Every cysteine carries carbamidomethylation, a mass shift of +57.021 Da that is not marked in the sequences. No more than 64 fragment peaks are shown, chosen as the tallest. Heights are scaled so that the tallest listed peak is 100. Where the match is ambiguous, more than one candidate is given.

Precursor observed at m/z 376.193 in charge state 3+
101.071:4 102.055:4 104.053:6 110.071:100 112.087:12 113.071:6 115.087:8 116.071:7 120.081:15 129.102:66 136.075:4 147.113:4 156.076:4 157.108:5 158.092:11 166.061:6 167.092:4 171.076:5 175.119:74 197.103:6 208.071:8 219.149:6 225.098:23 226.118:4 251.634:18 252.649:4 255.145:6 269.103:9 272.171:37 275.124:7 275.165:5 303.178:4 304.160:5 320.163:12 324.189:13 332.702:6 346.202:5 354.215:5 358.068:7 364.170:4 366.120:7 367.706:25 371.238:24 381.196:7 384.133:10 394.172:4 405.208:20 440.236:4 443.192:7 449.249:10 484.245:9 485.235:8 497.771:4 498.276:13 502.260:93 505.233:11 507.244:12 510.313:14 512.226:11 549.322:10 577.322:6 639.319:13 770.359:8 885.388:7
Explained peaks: {"175.12": "y(1) +R", "304.16": "y(2) +E", "405.21": "y(3) +T", "502.26": "y(4) +P", "251.63": "y(4)^2+", "639.32": "y(5) +H", "320.16": "y(5)^2+", "770.36": "y(6) +M", "885.39": "y(7) +D", "443.19": "y(7)^2+", "507.24": "y(8)^2+ +K", "157.11": "y(1)-H2O", "158.09": "y(1)-NH3", "484.25": "y(4)-H2O", "485.24": "y(4)-NH3", "384.13": "DMH internal", "512.23": "KDMH internal", "102.06": "immonium E", "104.05": "immonium M", "110.07": "immonium H", "112.09": "immonium R-NH3"}
Best candidate: LKDMHPTER (99%)
PTMs: none | Calculated mass: 1125.5601 Da | Cleavages seen: 8 of 8

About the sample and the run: The proteins had been digested by trypsin. The fragmentation method was HCD, and the measurements were made on Q Exactive HF.